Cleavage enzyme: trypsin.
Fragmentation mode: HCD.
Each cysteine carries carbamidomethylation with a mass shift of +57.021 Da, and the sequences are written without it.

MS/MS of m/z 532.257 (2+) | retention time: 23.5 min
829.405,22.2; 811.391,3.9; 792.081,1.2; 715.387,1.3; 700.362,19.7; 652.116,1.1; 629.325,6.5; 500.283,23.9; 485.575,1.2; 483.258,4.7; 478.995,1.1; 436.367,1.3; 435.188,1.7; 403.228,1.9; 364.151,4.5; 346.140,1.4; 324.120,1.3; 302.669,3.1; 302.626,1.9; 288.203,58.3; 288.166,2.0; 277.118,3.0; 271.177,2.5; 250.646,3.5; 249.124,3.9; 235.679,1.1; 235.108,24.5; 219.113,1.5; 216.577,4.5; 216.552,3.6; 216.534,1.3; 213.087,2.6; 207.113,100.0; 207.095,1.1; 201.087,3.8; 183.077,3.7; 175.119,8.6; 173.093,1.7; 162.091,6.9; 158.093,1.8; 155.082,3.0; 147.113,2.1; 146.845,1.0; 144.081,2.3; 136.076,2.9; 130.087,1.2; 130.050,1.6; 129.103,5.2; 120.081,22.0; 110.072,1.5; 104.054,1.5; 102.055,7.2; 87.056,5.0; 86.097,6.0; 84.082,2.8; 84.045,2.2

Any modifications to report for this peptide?
No modifications to list.

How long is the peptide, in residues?
Residue count: 9.

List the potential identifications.
SFEAEPDLR
Match confidence: 99%

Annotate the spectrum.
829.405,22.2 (y7); 811.391,3.9 (y7-H2O); 792.081,1.2 (?); 715.387,1.3 (?); 700.362,19.7 (y6); 652.116,1.1 (?); 629.325,6.5 (y5); 500.283,23.9 (y4); 485.575,1.2 (?); 483.258,4.7 (y4-NH3); 478.995,1.1 (?); 436.367,1.3 (?); 435.188,1.7 (b4); 403.228,1.9 (y3); 364.151,4.5 (b3); 346.140,1.4 (b3-H2O); 324.120,1.3 (?); 302.669,3.1 (?); 302.626,1.9 (?); 288.203,58.3 (y2); 288.166,2.0 (?); 277.118,3.0 (internal FE); 271.177,2.5 (y2-NH3); 250.646,3.5 (y4++); 249.124,3.9 (internal FE-CO); 235.679,1.1 (?); 235.108,24.5 (b2); 219.113,1.5 (?); 216.577,4.5 (?); 216.552,3.6 (?); 216.534,1.3 (?); 213.087,2.6 (internal PD); 207.113,100.0 (a2); 207.095,1.1 (?); 201.087,3.8 (internal EA); 183.077,3.7 (internal EA-H2O); 175.119,8.6 (y1); 173.093,1.7 (internal EA-CO); 162.091,6.9 (?); 158.093,1.8 (y1-NH3); 155.082,3.0 (?); 147.113,2.1 (?); 146.845,1.0 (?); 144.081,2.3 (?); 136.076,2.9 (?); 130.087,1.2 (?); 130.050,1.6 (?); 129.103,5.2 (?); 120.081,22.0 (immonium F); 110.072,1.5 (?); 104.054,1.5 (?); 102.055,7.2 (immonium E); 87.056,5.0 (?); 86.097,6.0 (immonium L/I); 84.082,2.8 (?); 84.045,2.2 (immonium E-H2O)

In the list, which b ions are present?
b2, b3 and b4.